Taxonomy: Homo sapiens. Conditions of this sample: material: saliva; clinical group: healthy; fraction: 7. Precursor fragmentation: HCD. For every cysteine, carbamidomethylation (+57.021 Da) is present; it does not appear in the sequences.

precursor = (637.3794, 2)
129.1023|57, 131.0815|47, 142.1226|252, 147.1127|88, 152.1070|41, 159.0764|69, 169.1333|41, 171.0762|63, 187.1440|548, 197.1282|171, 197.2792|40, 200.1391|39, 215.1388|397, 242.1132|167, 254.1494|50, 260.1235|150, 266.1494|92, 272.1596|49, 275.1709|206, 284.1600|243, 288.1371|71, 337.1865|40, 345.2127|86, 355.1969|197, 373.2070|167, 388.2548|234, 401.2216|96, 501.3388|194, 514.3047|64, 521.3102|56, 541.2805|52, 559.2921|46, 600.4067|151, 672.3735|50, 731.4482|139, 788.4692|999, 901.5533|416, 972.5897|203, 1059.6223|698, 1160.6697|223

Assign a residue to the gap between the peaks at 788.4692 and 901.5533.
Observed difference: 113.0841. Matching residue: leucine or isoleucine (L/I). Residue mass: 113.0841.

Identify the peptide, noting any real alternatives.
ITSALGMVLLGAK - 99%

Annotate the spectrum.
y1 147.1127, y3 275.1709, y4 388.2548, y5 501.3388, y6 600.4067, y7 731.4482, y8 788.4692, y9 901.5533, y10 972.5897, y11 1059.6223, y12 1160.6697, b2 215.1388, b4 373.2070, y1-H2O 129.1023, y2-H2O 200.1391, y11-H2O++ 521.3102, b2-H2O 197.1282, b3-H2O 284.1600, b4-H2O 355.1969, a2 187.1440, a4 345.2127, internal SA-CO 131.0815, internal SA 159.0764, internal TSA-H2O 242.1132, internal SAL-H2O 254.1494, internal TSA 260.1235, internal SAL 272.1596, internal GMV 288.1371, internal LGMV 401.2216

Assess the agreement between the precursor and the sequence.
From the calculated m/z, 637.3810, an error of -2.6 ppm follows.